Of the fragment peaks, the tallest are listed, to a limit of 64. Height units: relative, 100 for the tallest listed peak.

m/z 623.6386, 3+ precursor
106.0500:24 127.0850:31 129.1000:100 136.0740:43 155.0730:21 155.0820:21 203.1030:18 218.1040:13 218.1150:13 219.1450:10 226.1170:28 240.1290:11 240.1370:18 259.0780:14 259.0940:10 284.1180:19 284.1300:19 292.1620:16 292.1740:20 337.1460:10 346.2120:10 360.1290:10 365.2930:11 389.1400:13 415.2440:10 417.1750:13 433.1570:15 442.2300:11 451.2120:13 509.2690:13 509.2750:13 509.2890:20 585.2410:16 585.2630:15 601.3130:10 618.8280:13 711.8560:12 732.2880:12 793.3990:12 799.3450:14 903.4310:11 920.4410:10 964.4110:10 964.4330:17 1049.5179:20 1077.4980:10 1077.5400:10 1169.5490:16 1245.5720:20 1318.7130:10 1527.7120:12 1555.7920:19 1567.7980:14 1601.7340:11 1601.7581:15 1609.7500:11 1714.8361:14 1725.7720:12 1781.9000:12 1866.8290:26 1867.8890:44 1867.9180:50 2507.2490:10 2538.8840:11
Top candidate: GPEYWDRNTQIYKAQ (99%)
Modifications: none | Mass error: +4.6 ppm | Bond coverage: 7 of 14 | Organism: Homo sapiens | Residues whose order the peaks leave open: G1-P2, D6-I11, A14-Q15
Ion assignments: 218.1150 (y2), 346.2120 (y3), 509.2690 (y4), 618.8280 (y10^2), 711.8560 (y11^2), 793.3990 (y12^2), 1714.8361 (y13), 155.0820 (b2), 284.1300 (b3), 1567.7980 (y12-18), 127.0850 (a2), 136.0740 (immonium Y)

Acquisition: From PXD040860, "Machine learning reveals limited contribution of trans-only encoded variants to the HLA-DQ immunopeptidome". The sample is from Homo sapiens. Sample conditions: run type: fraction series; strain: IHW09013; material: HLA-homozygous B lymphoblastoid cells; medium: RPMI with 15% fetal bovine serum and sodium pyruvate; extract: HLA-DQ-bound peptides (SPVL3 antibody affinity eluate); fraction: RP-HPLC fraction 20. No enzymatic digestion preceded the measurement of these peptides. MS instrument: TripleTOF 5600.